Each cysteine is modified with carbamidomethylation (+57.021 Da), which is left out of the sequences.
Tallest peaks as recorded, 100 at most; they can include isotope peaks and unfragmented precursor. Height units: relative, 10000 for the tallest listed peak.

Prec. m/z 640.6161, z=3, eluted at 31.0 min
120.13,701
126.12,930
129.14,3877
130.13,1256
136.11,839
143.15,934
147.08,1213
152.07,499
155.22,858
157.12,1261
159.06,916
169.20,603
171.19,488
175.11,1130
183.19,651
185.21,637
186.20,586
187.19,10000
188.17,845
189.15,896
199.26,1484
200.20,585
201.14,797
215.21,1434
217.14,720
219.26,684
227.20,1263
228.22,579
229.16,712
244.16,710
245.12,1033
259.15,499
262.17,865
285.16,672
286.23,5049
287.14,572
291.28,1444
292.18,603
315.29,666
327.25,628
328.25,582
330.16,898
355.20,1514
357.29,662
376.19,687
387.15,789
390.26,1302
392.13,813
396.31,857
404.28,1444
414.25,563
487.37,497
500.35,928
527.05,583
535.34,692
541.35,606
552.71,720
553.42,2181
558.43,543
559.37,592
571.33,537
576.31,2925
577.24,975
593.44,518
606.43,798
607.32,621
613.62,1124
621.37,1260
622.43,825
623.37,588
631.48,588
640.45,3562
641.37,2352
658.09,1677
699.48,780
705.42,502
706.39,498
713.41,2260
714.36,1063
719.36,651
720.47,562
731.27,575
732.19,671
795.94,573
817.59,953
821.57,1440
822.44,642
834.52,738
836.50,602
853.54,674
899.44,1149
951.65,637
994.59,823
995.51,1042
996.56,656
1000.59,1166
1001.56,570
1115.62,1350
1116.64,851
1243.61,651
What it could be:
1) TLDEM(ox)AQDTWHWQSR - near certain, 99%
Modified residues: oxidation on M5
Formula: C82H118N24O28S
Calculated monoisotopic mass: 1918.8268 Da
Share of listed intensity explained: 33%
Bonds covered: 12 of 14
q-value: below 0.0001
Stretches of unproven order: T1-L2, E4-M5
Annotated peaks: 157.12 y1-H2O | 159.06 immonium W | 175.11 y1 | 187.19 a2 | 215.21 b2 | 244.16 y2-H2O | 262.17 y2 | 330.16 b3 | 357.29 y5^2+ | 390.26 y3 | 576.31 y4 | 577.24 y4 isotope | 606.43 b5 | 658.09 y10^2+ | 713.41 y5 | 714.36 y5 isotope | 795.94 y12^2+ | 853.54 y13^2+ | 899.44 y6 | 1000.59 y7 | 1001.56 y7 isotope | 1115.62 y8 | 1116.64 y8 isotope | 1243.61 y9

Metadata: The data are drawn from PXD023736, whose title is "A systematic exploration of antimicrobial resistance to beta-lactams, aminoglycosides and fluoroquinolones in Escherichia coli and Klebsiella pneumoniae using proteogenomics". Derived from Escherichia coli. Sample details: material: cell pellet; medium: Mueller-Hinton II broth; time: overnight culture. Proteins were cut into peptides with trypsin. The measurements used Orbitrap Fusion Lumos as the mass spectrometer and HCD for fragmentation. MS2 resolution: low (0.5 m/z tolerance).